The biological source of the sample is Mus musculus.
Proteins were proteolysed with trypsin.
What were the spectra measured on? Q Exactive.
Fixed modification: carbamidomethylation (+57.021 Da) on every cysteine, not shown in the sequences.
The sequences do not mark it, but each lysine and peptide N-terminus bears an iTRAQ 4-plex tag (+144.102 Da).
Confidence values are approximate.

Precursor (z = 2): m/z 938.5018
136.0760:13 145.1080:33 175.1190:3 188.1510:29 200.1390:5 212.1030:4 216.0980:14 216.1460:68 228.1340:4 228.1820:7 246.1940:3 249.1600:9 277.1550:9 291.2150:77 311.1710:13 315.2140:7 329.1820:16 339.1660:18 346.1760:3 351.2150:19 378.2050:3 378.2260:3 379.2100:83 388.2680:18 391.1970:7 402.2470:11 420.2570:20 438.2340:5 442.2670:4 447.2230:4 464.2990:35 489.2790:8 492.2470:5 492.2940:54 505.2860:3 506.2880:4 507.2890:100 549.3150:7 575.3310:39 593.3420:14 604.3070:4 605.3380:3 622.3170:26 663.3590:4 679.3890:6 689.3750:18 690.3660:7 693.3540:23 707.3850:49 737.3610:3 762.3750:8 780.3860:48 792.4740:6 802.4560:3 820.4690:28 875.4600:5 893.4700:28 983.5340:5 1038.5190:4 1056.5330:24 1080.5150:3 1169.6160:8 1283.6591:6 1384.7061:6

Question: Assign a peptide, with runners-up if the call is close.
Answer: AYLTNLYLSADSEK
P(correct): 99%

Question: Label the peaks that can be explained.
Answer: immonium Y = 136.0760, tag ion = 145.1080, a1 = 188.1510, internal-NL-CO = 200.1390, internal-TN = 216.0980, b1 = 216.1460, internal-NL = 228.1340, internal-YL-CO = 249.1600, internal-YL = 277.1550, y1 = 291.2150, internal-LTN-H2O = 311.1710, internal-LTN = 329.1820, a2 = 351.2150, internal-YLT = 378.2050, b2 = 379.2100, internal-NLY = 391.1970, y2-H2O = 402.2470, y2 = 420.2570, y7-H2O 2+ = 438.2340, internal-LTNL = 442.2670, a3 = 464.2990, y3-H2O = 489.2790, internal-YLTN = 492.2470, b3 = 492.2940, y3 = 507.2890, b4-H2O = 575.3310, b4 = 593.3420, y4-H2O = 604.3070, y4 = 622.3170, a5 = 679.3890, b5-H2O = 689.3750, y5 = 693.3540, b5 = 707.3850, y6-H2O = 762.3750, y6 = 780.3860, a6 = 792.4740, b6-H2O = 802.4560, b6 = 820.4690, y7-H2O = 875.4600, y7 = 893.4700, b7 = 983.5340, y8-H2O = 1038.5190, y8 = 1056.5330, y9 = 1169.6160, y10 = 1283.6591, y11 = 1384.7061

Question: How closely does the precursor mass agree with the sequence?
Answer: +1.1 ppm, based on a calculated m/z of 938.5007.

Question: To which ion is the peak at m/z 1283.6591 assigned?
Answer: m/z 1283.6591 represents y10, namely the last 10 residues (NLYLSADSEK), charge 1+.

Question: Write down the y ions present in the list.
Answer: y1, y2, y3, y4, y5, y6, y7, y8, y9, y10 and y11.

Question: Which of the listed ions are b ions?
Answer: b1, b2, b3, b4, b5, b6 and b7.